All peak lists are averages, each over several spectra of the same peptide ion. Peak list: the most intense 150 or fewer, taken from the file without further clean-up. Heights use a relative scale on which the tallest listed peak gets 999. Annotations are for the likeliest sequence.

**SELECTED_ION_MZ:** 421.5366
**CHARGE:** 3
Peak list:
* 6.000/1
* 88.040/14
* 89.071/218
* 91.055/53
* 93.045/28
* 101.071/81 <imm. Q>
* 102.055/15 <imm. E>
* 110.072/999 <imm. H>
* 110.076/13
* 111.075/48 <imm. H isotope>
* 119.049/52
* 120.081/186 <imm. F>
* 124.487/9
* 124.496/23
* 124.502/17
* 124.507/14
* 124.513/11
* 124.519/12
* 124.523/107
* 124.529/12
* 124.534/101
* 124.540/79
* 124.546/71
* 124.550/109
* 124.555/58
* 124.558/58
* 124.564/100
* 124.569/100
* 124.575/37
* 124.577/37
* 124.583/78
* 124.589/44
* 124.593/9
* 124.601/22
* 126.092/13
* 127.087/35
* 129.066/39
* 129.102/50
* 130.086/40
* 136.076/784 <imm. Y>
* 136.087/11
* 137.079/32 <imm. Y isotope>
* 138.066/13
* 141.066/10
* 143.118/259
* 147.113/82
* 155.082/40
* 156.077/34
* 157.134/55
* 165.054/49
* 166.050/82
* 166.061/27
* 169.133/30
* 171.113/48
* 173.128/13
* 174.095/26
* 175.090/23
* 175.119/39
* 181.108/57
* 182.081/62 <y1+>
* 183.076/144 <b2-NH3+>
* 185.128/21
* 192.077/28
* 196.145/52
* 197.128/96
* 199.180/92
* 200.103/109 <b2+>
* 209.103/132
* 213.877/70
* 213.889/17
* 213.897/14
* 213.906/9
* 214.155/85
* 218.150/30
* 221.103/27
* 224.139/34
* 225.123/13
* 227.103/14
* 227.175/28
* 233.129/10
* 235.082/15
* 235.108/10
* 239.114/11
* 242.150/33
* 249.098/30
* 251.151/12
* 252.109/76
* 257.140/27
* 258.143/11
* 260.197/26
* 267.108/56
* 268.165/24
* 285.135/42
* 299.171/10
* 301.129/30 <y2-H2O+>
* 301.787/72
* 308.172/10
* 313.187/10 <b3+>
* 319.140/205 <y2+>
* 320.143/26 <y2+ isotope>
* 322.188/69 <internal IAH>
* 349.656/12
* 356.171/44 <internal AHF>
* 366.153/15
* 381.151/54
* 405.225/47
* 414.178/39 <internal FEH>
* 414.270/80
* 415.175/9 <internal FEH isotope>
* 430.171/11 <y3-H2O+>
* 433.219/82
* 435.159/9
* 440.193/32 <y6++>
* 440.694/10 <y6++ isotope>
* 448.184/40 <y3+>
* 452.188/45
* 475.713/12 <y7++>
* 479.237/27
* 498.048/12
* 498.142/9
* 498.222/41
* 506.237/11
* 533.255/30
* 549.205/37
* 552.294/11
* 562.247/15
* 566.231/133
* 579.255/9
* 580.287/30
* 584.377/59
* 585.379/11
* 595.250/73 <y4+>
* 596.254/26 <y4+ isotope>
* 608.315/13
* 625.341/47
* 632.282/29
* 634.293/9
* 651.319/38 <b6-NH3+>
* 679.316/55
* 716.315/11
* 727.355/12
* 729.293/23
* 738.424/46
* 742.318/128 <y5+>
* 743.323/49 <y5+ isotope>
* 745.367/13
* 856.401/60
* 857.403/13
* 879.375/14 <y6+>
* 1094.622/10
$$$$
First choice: AQIAHFFEHY
Reliability: 0.99
Other possibilities: none close
Elemental formula: C61H79N15O15 | Explained intensity: 40% | Protein's organism: Escherichia coli | Order not shown by the fragments: A1-Q2

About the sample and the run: Sample source (organism): Escherichia coli. The peptide ions were fragmented by HCD.